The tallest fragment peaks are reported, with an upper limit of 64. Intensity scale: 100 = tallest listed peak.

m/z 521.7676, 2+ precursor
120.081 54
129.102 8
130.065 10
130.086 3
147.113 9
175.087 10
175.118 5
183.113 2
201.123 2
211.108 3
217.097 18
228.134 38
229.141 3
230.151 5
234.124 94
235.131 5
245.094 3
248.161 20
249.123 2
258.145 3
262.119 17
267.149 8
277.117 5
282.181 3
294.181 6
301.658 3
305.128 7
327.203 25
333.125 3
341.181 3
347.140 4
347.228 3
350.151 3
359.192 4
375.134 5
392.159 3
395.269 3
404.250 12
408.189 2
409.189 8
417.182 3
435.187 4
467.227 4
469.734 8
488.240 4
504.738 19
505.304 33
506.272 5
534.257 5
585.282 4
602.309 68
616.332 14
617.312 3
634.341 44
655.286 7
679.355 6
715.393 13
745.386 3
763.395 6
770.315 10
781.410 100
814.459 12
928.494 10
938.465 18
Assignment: NFFETGVTK, 0.99
Mods: none
Molecular formula: C48H71N11O15
Theoretical neutral mass: 1041.5131 Da
Intensity explained: 56%
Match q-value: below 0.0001
Protein: TonB-dependent receptor plug (Celly_1371, F0RHT4)
Residues: 361-369
Stretches of unproven order: N1-F2
Peak identities: 120.081 -> immonium F | 129.102 -> y1-H2O | 130.086 -> y1-NH3 | 147.113 -> y1 | 183.113 -> internal-VT-H2O | 201.123 -> internal-VT | 230.151 -> y2-H2O | 234.124 -> a2 | 245.094 -> b2-NH3 | 248.161 -> y2 | 249.123 -> internal-FE-CO | 258.145 -> internal-TGV | 262.119 -> b2 | 277.117 -> internal-FE | 347.228 -> y3 | 359.192 -> internal-TGVT | 392.159 -> b3-NH3 | 404.250 -> y4 | 409.189 -> b3 | 435.187 -> internal-FETG | 505.304 -> y5 | 616.332 -> y6-H2O | 617.312 -> y6-NH3 | 634.341 -> y6 | 763.395 -> y7-H2O | 781.410 -> y7
Likely co-fragmented peptide: INVIPAMQR [z=2] - 175.118 -> y1 | 228.134 -> b2 | 327.203 -> b3 | 602.309 -> y5 | 715.393 -> y6 | 814.459 -> y7

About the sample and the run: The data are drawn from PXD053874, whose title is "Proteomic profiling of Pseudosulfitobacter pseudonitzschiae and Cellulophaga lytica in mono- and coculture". Organisms in this study: Cellulophaga lytica and Pseudosulfitobacter pseudonitzschiae. Conditions of this sample: material: cells from agar colonies; medium: RMAR agar (1.2% agar). The protein sample was treated with trypsin for digestion. The instrument in this experiment was Orbitrap Exploris 480; ions were fragmented by HCD.